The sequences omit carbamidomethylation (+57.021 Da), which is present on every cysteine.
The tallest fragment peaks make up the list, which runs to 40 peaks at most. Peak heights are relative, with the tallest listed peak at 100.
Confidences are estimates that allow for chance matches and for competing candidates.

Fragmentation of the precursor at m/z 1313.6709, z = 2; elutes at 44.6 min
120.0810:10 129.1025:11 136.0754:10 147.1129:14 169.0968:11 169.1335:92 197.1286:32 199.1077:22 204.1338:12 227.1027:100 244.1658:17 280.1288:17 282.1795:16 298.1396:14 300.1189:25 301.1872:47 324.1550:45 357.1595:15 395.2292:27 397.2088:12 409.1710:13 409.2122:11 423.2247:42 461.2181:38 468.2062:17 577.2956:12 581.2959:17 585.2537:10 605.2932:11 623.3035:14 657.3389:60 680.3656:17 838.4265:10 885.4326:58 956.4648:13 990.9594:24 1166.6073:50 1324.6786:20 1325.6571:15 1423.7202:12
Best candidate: EAPEPVPDSPAIVSAPLAPMPVCPGK, probability 90%
Mods: only the fixed ones; Molecular formula: C117H188N28O36S2; Calculated mass: 2625.3182 Da; Explained intensity: 57%; Backbone bonds with an ion: 11 of 25; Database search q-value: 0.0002; Taxon: Salmo salar; Order not shown by the fragments: E1-P3, E4-V6, P7-V13, S14-A15, P16-L17, P19-M20, P21-V22
Assigned peaks: {"657.3389": "y6", "885.4326": "y8", "1166.6073": "y11", "301.1872": "y3", "324.1550": "int(PEP)", "423.2247": "int(PEPV)", "461.2181": "y4", "300.1189": "int(PDS)", "1324.6786": "y13", "280.1288": "b3-H2O", "581.2959": "int(PDSPAI)", "468.2062": "int(PDSPA)", "282.1795": "int(PAI)", "357.1595": "int(PVC)", "298.1396": "b3", "147.1129": "y1", "623.3035": "b6", "409.1710": "b4-H2O", "956.4648": "y9", "204.1338": "y2", "129.1025": "y1-H2O", "605.2932": "b6-H2O", "585.2537": "int(PMPVC)"}

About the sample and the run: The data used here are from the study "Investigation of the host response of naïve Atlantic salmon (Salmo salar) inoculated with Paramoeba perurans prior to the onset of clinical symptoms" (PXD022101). Sample organism: Salmo salar. Conditions of this sample: material: blood serum. Proteolytic enzyme: trypsin. Fragmentation by HCD; spectra measured on Q Exactive.